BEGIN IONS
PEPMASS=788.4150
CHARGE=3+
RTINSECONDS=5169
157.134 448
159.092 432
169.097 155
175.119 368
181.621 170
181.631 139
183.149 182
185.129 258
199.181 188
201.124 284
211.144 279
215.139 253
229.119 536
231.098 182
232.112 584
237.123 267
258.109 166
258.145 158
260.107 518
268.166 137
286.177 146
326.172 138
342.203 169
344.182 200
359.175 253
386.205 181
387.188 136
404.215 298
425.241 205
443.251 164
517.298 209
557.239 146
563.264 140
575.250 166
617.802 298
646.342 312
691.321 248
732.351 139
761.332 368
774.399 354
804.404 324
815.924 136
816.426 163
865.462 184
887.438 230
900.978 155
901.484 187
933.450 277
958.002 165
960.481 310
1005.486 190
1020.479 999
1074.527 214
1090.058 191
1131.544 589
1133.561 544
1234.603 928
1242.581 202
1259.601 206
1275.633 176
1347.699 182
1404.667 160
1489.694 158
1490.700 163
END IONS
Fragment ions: 887.438: y7, 1275.633: y11, 1404.667: y12 +E, 815.924: y14²⁺ +LL, 865.462: y15²⁺ +V, 900.978: y16²⁺ +A, 958.002: y17²⁺ +N, 1090.058: y19²⁺ +TY, 185.129: b2 +AI, 286.177: b3 +T, 344.182: y3-NH3, 268.166: b3-H2O, 157.134: a2, 816.426: y14²⁺ isotope, 901.484: y16²⁺ isotope
Rank 1: AITYNAVLLETSTVFHQNDVK - probable
Modified residues: none
Chemical formula: C106H167N27O34
Theoretical neutral mass: 2362.2169 Da
Observed mass: 2362.223 Da
Order taken from the database: A1-I2, T11-V14, F15-K21
Likely also present: C[Carbamidomethyl]VVSEWITEQGNWQEIQEK, 3+, precursor 788.37. Ions: 260.107: b2, 359.175: b3, 404.215: y3, 517.298: y4, 575.250: b5, 646.342: y5, 761.332: b6, 774.399: y6, 960.481: y7, 1074.527: y8, 1131.544: y9, 1259.601: y10, 1489.694: y12

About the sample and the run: Derived from Cricetulus griseus. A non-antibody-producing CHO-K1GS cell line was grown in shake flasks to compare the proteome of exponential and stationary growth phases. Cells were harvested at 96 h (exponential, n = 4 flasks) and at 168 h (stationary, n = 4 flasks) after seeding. Sample details: strain: CHO-K1GS (non-antibody producing); material: cell pellet; medium: CD FortiCHO with 4 mM L-glutamine; treatment: cycloheximide before harvest; dose: 100 µg/ml for 5 min; time: 96 h (exponential phase). Digestion protease: trypsin. Spectra were acquired by HCD fragmentation; the instrument was Orbitrap Eclipse.